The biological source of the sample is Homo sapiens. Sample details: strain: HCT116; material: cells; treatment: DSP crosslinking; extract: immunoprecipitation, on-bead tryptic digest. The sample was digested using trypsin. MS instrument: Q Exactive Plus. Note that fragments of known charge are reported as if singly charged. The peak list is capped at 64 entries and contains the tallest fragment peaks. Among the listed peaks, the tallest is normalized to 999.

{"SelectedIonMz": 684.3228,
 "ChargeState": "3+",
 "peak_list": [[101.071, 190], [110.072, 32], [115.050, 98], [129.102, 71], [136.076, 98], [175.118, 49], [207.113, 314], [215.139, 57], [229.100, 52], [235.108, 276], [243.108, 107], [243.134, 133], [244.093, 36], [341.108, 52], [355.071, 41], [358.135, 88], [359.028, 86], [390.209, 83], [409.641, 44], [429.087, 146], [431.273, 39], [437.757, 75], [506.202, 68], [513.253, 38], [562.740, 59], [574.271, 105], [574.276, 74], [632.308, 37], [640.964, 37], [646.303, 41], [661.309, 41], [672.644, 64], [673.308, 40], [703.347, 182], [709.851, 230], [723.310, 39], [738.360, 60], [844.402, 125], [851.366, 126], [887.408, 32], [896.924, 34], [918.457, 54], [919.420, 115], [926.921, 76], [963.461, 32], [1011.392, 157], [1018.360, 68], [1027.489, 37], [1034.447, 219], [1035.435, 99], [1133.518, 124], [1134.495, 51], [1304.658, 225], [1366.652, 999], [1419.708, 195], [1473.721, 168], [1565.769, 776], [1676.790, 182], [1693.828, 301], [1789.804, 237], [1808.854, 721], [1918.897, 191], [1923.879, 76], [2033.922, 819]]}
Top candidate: GGQDQFNWEDVKTDKQR
Assignment confidence: confident, 99%
Modified residues: none
Mass error: -1.9 ppm
Matched intensity: 35%
Cleavages seen: 9 of 16
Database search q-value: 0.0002
Protein: Multiple myeloma tumor-associated protein 2 (MMTAG2, Q9BU76)
Residues: 11-27
Taxon: Homo sapiens
Order taken from the database: W8-D10, V11-D14, K15-Q16
Ion assignments: y12 at 1565.77 | y14 at 1808.85 | y13 at 1693.83 | y11²⁺ at 709.85 | y10 at 1304.66 | y15-H2O at 1918.90 | Imm-Q at 101.07 | y13-NH3 at 1676.79 | b3 at 243.11 | b2 at 115.05 | b4 at 358.14 | y7²⁺ at 437.76 | b4-NH3 at 341.11 | y1 at 175.12 | y3 at 431.27